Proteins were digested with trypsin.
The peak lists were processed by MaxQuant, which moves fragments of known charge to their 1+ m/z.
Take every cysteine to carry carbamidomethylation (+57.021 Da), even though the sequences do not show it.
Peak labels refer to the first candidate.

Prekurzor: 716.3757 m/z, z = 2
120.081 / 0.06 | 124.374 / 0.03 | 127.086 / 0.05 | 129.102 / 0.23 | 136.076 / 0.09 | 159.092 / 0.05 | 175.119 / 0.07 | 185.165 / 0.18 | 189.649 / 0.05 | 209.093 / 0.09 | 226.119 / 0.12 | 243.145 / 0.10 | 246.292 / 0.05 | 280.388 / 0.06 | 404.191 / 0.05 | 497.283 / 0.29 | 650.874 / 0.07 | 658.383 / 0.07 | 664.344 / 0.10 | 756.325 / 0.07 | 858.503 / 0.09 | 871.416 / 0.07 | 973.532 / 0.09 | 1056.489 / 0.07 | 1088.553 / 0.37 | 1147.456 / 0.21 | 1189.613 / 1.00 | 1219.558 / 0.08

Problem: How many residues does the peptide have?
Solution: 12 residues.

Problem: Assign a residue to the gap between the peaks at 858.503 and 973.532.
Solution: A gap of 115.029 fits aspartate (D), residue mass 115.027.

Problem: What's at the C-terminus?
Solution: Residue: arginine (R).

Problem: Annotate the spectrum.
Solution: 175.119 is y1; 226.119 is b2-NH3; 243.145 is b2; 658.383 is y5; 858.503 is y7; 973.532 is y8; 1088.553 is y9; 1189.613 is y10

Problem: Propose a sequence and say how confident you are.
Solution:
1) NKTDDSILEQLR (confidence 0.99)

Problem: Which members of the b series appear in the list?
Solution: b2.

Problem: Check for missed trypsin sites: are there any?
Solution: Yes, 1: after K2.

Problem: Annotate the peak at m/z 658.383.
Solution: m/z 658.383 is due to y5, that is, the last 5 residues (LEQLR), charge 1+.